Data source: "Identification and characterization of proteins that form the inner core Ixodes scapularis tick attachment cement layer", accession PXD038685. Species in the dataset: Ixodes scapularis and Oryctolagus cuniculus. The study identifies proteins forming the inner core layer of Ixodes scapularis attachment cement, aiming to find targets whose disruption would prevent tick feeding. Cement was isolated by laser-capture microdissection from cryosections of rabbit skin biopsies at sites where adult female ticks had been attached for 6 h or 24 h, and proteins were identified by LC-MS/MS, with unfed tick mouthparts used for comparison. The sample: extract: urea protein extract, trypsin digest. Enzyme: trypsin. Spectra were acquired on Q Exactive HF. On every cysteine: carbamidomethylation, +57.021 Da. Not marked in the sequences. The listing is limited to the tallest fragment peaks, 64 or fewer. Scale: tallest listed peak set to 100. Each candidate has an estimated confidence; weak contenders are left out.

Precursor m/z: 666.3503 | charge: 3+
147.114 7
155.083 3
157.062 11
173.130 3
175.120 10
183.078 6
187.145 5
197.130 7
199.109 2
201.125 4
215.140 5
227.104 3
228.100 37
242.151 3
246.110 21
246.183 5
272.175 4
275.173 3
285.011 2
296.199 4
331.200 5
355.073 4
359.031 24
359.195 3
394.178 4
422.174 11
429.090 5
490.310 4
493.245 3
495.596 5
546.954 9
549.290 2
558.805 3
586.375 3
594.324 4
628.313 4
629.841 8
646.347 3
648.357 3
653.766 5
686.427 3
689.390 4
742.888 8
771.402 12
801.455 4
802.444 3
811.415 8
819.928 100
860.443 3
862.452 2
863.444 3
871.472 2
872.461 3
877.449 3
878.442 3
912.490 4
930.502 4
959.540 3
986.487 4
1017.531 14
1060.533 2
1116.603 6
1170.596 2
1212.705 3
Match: SSALPGPEAAIANEPNRFR, near certain
Modified residues: none | Intensity explained: 55% | Protein's organism: Ixodes scapularis | Peptide ends: one end was not made by the enzyme
Peak annotations:
| m/z | ion |
|---|---|
| 155.083 | internal PG |
| 157.062 | b2-H2O+ |
| 175.120 | y1+ |
| 199.109 | internal PE-CO |
| 227.104 | internal PE |
| 228.100 | b3-H2O+ |
| 246.110 | b3+ |
| 331.200 | a4+ |
| 359.195 | b4+ |
| 558.805 | y9++ |
| 594.324 | y10++ |
| 629.841 | y11++ |
| 689.390 | y5+ |
| 742.888 | y13++ |
| 771.402 | y14++ |
| 811.415 | y15-NH3++ |
| 819.928 | y15++ |
| 986.487 | y8-NH3+ |
| 1116.603 | y9+ |